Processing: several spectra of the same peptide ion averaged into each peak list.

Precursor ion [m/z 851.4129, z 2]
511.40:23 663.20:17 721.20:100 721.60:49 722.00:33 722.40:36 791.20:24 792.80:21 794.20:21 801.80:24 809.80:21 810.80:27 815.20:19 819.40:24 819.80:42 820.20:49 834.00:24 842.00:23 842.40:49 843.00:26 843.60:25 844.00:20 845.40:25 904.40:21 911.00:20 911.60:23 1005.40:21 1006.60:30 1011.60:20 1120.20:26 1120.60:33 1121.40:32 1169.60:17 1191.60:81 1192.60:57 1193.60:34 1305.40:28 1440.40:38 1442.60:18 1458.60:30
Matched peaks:
791.20 → y7
904.40 → y8 +I
1005.40 → y9 +T
1120.60 → y10 +D
1191.60 → y11 +A
721.20 → y13^2 +HL
511.40 → b4
911.60 → b8
1169.60 → b10 +EE
1458.60 → b13 +GTM
842.40 → p-18^2
1192.60 → y11 iso1
Putative IDs:
* LM[Oxidation]HLADTIEEGTMPK - confident
Formula: C72H120N18O25S2
Intensity explained: 38%
Bond coverage: 8 of 14
Residues the ladder does not order: L1-M2, H3-L4, G11-M13, P14-K15

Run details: Species of origin: Danio rerio. Fragmented using CID. Expect fragment mass errors of up to 0.5 m/z.